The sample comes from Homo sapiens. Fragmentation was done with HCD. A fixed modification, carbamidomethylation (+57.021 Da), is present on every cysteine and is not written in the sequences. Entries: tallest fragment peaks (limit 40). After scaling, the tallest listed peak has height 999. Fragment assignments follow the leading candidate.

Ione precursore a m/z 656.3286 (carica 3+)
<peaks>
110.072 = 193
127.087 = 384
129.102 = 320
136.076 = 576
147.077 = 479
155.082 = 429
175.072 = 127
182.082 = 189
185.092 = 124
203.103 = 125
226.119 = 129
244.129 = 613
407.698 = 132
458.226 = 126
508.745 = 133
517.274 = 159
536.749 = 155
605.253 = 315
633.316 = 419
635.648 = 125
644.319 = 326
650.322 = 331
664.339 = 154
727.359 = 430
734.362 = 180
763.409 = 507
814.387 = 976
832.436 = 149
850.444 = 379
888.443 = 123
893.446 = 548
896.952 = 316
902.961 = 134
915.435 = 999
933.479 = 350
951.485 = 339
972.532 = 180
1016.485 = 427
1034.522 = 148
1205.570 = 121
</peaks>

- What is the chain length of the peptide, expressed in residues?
  Its length is 17 residues.

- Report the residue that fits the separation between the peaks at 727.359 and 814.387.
  With a residue mass of 87.032, serine (S) matches the gap of 87.028.

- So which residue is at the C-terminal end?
  Tyrosine, Y.

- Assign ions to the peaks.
  182.08 → y1+
727.36 → y5+
814.39 → y6+
407.70 → y6++
915.44 → y7+
458.23 → y7++
1016.49 → y8+
508.75 → y8++
896.95 → y15++
175.07 → b2+
517.27 → b5+
664.34 → b6+
763.41 → b7+
850.44 → b8+
951.49 → b9+
893.45 → b16++
888.44 → y15-NH3++
832.44 → b8-H2O+
933.48 → b9-H2O+
1034.52 → b10-H2O+
147.08 → a2+
650.32 → parent-H2O+++
185.09 → internal TT-H2O
203.10 → internal TT
136.08 → immonium Y

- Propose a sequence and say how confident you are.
  #1 SSSVRFVSTTTSCRTKY	very strong

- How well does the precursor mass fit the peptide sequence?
  theoretical_mz=656.3266; error=+3.1 ppm.